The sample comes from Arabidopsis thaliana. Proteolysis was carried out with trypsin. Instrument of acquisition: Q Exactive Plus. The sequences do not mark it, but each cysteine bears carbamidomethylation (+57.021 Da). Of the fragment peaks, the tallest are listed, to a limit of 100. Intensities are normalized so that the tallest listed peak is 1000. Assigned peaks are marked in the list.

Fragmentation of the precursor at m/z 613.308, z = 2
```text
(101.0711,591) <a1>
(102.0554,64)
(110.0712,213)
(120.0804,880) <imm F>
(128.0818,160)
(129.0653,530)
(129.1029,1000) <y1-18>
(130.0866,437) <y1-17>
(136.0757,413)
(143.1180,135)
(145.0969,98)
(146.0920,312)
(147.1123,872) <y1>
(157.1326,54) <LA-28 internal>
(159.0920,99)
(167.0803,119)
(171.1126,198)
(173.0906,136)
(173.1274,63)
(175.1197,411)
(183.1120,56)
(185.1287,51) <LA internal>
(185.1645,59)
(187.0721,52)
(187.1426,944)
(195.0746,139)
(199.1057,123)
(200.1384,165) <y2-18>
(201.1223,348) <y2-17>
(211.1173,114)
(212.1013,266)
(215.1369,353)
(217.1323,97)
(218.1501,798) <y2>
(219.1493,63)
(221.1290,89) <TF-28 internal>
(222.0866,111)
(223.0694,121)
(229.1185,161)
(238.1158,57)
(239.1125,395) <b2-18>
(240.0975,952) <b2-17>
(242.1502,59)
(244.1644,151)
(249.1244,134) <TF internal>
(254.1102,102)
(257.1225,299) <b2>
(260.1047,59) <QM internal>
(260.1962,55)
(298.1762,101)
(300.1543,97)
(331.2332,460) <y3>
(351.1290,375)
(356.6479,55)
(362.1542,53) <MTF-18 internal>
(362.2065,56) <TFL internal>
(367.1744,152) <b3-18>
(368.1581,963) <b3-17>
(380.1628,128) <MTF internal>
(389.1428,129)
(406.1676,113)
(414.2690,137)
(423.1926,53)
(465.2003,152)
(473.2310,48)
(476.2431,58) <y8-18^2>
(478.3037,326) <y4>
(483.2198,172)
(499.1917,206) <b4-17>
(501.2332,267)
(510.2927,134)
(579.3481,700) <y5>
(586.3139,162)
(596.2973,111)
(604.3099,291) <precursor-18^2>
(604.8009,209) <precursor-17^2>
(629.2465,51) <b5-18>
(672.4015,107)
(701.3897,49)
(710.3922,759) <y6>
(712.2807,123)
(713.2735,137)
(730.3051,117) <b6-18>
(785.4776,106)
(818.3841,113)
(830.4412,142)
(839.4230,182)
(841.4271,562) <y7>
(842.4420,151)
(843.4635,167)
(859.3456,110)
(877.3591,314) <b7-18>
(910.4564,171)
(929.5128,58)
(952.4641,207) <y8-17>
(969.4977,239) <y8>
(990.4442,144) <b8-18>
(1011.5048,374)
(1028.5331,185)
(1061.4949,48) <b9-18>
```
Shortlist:
  QQQMMTFLAK - confident, 99%
Modifications: none
Chemical formula: C53H88N14O15S2
Calculated mass: 1224.5995 Da
Intensity explained: 56%
Bond coverage: 8 of 9
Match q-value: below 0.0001
Stretches of unproven order: none